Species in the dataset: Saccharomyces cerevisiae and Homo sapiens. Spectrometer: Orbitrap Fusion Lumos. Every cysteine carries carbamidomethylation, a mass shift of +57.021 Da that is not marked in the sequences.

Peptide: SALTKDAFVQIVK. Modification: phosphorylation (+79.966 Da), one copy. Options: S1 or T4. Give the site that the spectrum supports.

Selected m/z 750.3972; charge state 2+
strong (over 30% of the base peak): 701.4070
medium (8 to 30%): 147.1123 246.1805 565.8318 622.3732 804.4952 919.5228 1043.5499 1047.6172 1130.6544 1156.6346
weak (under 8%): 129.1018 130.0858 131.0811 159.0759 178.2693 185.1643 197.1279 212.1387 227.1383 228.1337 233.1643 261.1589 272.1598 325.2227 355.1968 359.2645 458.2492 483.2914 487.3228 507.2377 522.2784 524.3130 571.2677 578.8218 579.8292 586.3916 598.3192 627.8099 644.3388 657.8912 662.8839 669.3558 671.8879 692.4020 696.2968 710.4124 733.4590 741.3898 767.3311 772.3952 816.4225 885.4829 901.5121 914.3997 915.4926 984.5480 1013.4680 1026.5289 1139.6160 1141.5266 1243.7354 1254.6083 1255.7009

The answer is T4, corresponding to SALT[Phospho]KDAFVQIVK. Checked against b2 at 159.0759 and b3 at 272.1598: T4 fits, no fit for S1.

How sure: 0.99
Peak labels: 129.10: y1-H2O, 130.09: y1-NH3, 131.08: a2, 147.11: y1, 159.08: b2, 228.13: internal VQ, 246.18: y2, 272.16: b3, 355.20: b4-H3PO4, 359.26: y3, 458.25: b9-H3PO4++, 483.29: b5-H3PO4, 487.32: y4, 507.24: b9++, 522.28: b10-H3PO4++, 524.31: y9++, 565.83: y10-H3PO4++, 571.27: b10++, 578.82: b11-H3PO4++, 586.39: y5, 598.32: b6-H3PO4, 622.37: y11-H3PO4++, 627.81: b11++, 657.89: y12-H3PO4++, 669.36: b7-H3PO4, 696.30: b6, 701.41: prec-H3PO4++, 733.46: y6, 741.39: prec-H2O++, 767.33: b7, 804.50: y7, 816.42: b8-H3PO4, 901.51: y8-H2O, 914.40: b8, 915.49: b9-H3PO4, 919.52: y8, 1013.47: b9, 1043.55: b10-H3PO4, 1047.62: y9, 1130.65: y10-H3PO4, 1141.53: b10, 1156.63: b11-H3PO4, 1243.74: y11-H3PO4, 1254.61: b11, 1255.70: b12-H3PO4